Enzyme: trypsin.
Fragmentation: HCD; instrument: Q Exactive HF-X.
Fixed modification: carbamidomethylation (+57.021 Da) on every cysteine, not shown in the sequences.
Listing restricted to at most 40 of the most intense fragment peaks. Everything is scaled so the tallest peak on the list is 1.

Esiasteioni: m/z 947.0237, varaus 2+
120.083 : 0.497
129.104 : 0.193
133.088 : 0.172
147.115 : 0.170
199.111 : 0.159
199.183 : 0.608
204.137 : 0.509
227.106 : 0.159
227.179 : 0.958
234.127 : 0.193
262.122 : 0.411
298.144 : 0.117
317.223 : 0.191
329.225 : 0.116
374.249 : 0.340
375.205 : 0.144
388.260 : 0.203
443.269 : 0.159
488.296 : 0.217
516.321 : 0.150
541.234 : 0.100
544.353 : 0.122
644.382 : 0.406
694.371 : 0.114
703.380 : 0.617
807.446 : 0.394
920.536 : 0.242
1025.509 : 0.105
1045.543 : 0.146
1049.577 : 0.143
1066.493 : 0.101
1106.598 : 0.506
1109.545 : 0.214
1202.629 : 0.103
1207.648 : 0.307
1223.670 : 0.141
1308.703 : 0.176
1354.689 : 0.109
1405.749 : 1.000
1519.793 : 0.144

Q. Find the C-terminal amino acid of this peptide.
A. Lysine, K.

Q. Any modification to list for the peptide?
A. Nope.

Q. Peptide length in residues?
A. Length: 18 residues.

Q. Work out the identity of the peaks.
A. 147.115: y1 +K, 204.137: y2 +G, 317.223: y3 +I, 388.260: y4 +A, 516.321: y5 +Q, 644.382: y7 +GA, 807.446: y8 +Y, 920.536: y9 +L, 1049.577: y10 +E, 1106.598: y11 +G, 1207.648: y12 +T, 1308.703: y13 +T, 1405.749: y14 +P, 703.380: y14++, 1519.793: y15 +N, 227.179: b2 +LL, 374.249: b3 +F, 488.296: b4 +N, 129.104: y1-H2O, 694.371: y14-H2O++, 199.183: a2, 199.111: PT internal, 234.127: FN-CO internal, 262.122: FN internal, 375.205: LFN internal, 120.083: imm(F)

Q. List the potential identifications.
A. LLFNPTTGELYGAQAIGK, high

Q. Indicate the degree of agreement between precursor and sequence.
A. Against the calculated m/z of 947.0095, the error is +15.0 ppm.